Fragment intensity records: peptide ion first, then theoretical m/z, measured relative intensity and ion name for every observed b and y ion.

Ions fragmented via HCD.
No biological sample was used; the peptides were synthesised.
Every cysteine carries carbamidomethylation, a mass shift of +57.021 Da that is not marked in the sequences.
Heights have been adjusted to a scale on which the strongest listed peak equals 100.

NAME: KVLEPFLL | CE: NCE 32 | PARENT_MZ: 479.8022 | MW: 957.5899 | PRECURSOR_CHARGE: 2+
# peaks
	peak 132.102 / 64 y1
	peak 228.171 / 2 b2
	peak 245.186 / 29 y2
	peak 284.179 / 2 b5^2
	peak 341.255 / 7 b3
	peak 470.297 / 40 b4
	peak 489.307 / 8 y4
	peak 567.350 / 35 b5
	peak 714.419 / 100 b6
	peak 827.503 / 29 b7
//

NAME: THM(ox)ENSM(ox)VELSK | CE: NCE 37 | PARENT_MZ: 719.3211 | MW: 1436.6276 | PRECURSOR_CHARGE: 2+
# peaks
	peak 147.113 / 19 y1
	peak 234.145 / 46 y2
	peak 239.114 / 100 b2
	peak 347.229 / 21 y3
	peak 358.637 / 2 b6^2
	peak 386.149 / 11 b3
	peak 432.155 / 4 b7^2
	peak 476.271 / 16 y4
	peak 515.192 / 6 b4
	peak 575.340 / 6 y5
	peak 629.235 / 4 b5
	peak 668.797 / 2 y11^2
	peak 716.267 / 7 b6
	peak 722.375 / 2 y6
	peak 809.407 / 3 y7
	peak 863.302 / 8 b7
	peak 923.450 / 4 y8
	peak 962.371 / 4 b8
	peak 1052.493 / 6 y9
	peak 1091.413 / 4 b9
	peak 1199.528 / 3 y10
//

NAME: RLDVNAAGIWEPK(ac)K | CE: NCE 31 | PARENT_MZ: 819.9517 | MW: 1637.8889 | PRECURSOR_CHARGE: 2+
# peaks
	peak 147.113 / 8 y1
	peak 270.192 / 2 b2
	peak 317.218 / 17 y2
	peak 385.219 / 13 b3
	peak 399.217 / 2 b8^2
	peak 414.271 / 100 y3
	peak 484.288 / 2 b4
	peak 543.314 / 4 y4
	peak 548.799 / 3 b10^2
	peak 598.331 / 2 b5
	peak 669.368 / 3 b6
	peak 729.393 / 7 y5
	peak 740.405 / 7 b7
	peak 797.426 / 12 b8
	peak 899.499 / 3 y7
	peak 910.510 / 25 b9
	peak 1096.590 / 15 b10
	peak 1225.632 / 67 b11
	peak 1254.684 / 3 y11
	peak 1492.791 / 4 b13
//

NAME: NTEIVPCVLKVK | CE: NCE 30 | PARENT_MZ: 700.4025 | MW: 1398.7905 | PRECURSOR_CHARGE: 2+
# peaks
	peak 147.113 / 5 y1
	peak 216.098 / 43 b2
	peak 246.181 / 3 y2
	peak 345.140 / 32 b3
	peak 374.276 / 2 y3
	peak 422.260 / 5 y7^2
	peak 458.225 / 32 b4
	peak 487.360 / 2 y4
	peak 528.336 / 1 y9^2
	peak 557.293 / 8 b5
	peak 592.857 / 2 y10^2
	peak 643.381 / 3 y11^2
	peak 746.459 / 2 y6
	peak 843.512 / 100 y7
	peak 942.581 / 40 y8
	peak 1055.665 / 25 y9
	peak 1184.707 / 18 y10
//

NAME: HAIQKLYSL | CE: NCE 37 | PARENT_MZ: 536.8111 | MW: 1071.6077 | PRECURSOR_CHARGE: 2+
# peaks
	peak 110.071 / 100 imm(H)
	peak 132.102 / 10 y1
	peak 209.103 / 79 b2
	peak 219.134 / 27 y2
	peak 289.674 / 2 b5^2
	peak 322.187 / 29 b3
	peak 346.216 / 13 b6^2
	peak 382.197 / 3 y3
	peak 427.748 / 5 b7^2
	peak 450.246 / 30 b4
	peak 468.282 / 3 y8^2
	peak 471.264 / 2 b8^2
	peak 578.341 / 14 b5
	peak 623.376 / 5 y5
	peak 691.425 / 6 b6
	peak 751.435 / 2 y6
	peak 854.488 / 1 b7
//

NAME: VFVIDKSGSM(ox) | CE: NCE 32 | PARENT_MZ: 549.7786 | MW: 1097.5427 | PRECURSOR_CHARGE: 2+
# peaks
	peak 166.053 / 41 y1
	peak 247.144 / 100 b2
	peak 253.085 / 5 y2
	peak 310.107 / 2 y3
	peak 346.213 / 14 b3
	peak 397.139 / 11 y4
	peak 525.234 / 16 y5
	peak 640.261 / 57 y6
	peak 753.345 / 82 y7
	peak 852.413 / 57 y8
	peak 933.504 / 6 b9
	peak 999.482 / 9 y9
//

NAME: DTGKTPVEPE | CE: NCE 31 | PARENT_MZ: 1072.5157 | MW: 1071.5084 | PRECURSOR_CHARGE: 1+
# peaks
	peak 245.113 / 45 y2
	peak 374.156 / 16 y3
	peak 402.198 / 31 b4
	peak 503.246 / 100 b5
	peak 570.277 / 87 y5
	peak 671.325 / 20 y6
	peak 699.367 / 24 b7
	peak 828.410 / 55 b8
//

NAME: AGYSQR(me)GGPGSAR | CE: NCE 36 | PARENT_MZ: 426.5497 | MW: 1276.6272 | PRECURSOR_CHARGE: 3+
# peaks
	peak 129.066 / 10 b2
	peak 175.119 / 20 y1
	peak 244.135 / 4 y5^2
	peak 246.156 / 3 y2
	peak 333.188 / 3 y3
	peak 386.215 / 9 y8^2
	peak 390.210 / 10 y4
	peak 450.244 / 17 y9^2
	peak 487.262 / 13 y5
	peak 493.760 / 100 y10^2
	peak 544.284 / 10 y6
	peak 575.292 / 31 y11^2
	peak 601.305 / 38 y7
	peak 603.802 / 68 y12^2
	peak 1032.486 / 1 b11
//